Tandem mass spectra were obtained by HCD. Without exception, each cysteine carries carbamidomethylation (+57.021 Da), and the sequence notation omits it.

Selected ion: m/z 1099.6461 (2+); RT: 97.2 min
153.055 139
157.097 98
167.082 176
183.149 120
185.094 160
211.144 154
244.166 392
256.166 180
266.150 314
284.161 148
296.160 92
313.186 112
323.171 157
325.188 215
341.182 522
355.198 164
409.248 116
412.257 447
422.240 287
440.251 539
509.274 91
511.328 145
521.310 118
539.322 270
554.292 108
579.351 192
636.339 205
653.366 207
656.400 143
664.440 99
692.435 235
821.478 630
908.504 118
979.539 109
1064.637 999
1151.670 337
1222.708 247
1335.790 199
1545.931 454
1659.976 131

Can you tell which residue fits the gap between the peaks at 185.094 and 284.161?
The two peaks differ by 99.067; this matches valine (V), residue mass 99.068.

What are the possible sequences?
PSVGVVNPILASPPTLGLLEPK
Probability: 0.99

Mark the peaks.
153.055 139 unassigned
157.097 98 a(2)
167.082 176 b(2)-H2O
183.149 120 internal PI-CO
185.094 160 b(2)
211.144 154 internal PI
244.166 392 y(2)
256.166 180 a(3)
266.150 314 b(3)-H2O
284.161 148 b(3)
296.160 92 internal PPT
313.186 112 a(4)
323.171 157 b(4)-H2O
325.188 215 internal NPI
341.182 522 b(4)
355.198 164 y(3)-H2O
409.248 116 internal PPTL
412.257 447 a(5)
422.240 287 b(5)-H2O
440.251 539 b(5)
509.274 91 unassigned
511.328 145 a(6)
521.310 118 b(6)-H2O
539.322 270 b(6)
554.292 108 unassigned
579.351 192 internal PILASP
636.339 205 b(7)-NH3
653.366 207 b(7)
656.400 143 y(6)
664.440 99 unassigned
692.435 235 unassigned
821.478 630 y(16)-H2O++
908.504 118 unassigned
979.539 109 unassigned
1064.637 999 y(10)
1151.670 337 y(11)
1222.708 247 y(12)
1335.790 199 y(13)
1545.931 454 y(15)
1659.976 131 y(16)